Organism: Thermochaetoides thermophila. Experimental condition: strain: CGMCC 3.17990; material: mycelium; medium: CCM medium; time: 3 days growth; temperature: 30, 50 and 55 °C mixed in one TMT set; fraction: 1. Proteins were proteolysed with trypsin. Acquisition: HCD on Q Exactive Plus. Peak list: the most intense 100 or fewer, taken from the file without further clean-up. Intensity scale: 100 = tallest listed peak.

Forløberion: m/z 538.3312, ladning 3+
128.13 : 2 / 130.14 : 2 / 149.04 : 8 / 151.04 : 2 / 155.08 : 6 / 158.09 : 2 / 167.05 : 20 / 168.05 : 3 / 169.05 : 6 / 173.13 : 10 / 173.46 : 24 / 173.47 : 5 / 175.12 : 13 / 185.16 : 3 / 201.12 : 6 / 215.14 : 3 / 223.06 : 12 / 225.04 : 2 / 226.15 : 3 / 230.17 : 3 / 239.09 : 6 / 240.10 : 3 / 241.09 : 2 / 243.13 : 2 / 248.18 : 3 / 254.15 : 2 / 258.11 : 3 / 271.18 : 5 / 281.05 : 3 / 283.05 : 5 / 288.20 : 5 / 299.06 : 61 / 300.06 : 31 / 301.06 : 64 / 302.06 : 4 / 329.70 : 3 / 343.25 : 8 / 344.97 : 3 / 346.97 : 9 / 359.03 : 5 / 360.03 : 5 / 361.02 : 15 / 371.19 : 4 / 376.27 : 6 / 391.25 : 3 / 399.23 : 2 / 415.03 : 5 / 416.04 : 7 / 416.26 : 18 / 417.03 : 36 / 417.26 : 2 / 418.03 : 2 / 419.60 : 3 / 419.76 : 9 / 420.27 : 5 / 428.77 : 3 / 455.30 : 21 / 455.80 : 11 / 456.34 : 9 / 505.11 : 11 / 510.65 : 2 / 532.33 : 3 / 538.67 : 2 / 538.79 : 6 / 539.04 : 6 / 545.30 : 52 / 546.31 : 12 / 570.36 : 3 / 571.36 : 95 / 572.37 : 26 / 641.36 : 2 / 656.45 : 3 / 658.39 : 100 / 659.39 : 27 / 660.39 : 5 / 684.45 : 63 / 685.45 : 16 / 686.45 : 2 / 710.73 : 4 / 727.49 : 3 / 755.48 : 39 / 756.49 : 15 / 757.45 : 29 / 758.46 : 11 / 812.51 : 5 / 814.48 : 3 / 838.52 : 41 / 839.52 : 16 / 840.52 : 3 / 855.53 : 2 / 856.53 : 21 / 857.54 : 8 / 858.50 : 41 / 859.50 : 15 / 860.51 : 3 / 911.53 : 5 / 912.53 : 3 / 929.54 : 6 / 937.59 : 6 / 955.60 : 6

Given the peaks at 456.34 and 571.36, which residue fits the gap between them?
The two peaks differ by 115.02; this matches aspartate (D), residue mass 115.03.

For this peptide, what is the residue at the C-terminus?
R, arginine.

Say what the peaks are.
reporter ion (128.13), reporter ion (130.14), y1-NH3 (158.09), int. TV-CO (173.13), y1 (175.12), int. TV (201.12), int. IE-CO (215.14), intact tag (230.17), int. EQ-H2O (240.10), int. IE (243.13), int. EQ (258.11), y2-NH3 (271.18), y2 (288.20), y5++ (329.70), b1 (343.25), int. IEQ (371.19), y3-NH3 (399.23), y3 (416.26), y3 13C (417.26), b2 (456.34), parent-H2O+++ (532.33), y4 (545.30), y4 13C (546.31), b3 (571.36), b3 13C (572.37), y5-NH3 (641.36), a4 (656.45), y5 (658.39), y5 13C (659.39), y5 13C2 (660.39), b4 (684.45), b4 13C (685.45), b4 13C2 (686.45), a5 (727.49), b5 (755.48), b5 13C (756.49), y6 (757.45), y6 13C (758.46), b6-H2O (838.52), b6-H2O 13C (839.52), b6-H2O 13C2 (840.52), b6 (856.53), b6 13C (857.54), y7 (858.50), y7 13C (859.50), y7 13C2 (860.51), y8-H2O (911.53), y8-H2O 13C (912.53), y8 (929.54), b7-H2O (937.59), b7 (955.60)

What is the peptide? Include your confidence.
1. (+229.16)-LIDIATVIEQIR | very high

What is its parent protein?
E3 ubiquitin-protein ligase (CTHT_0056400, G0SC93, Chaetomium thermophilum), residues 291 to 302.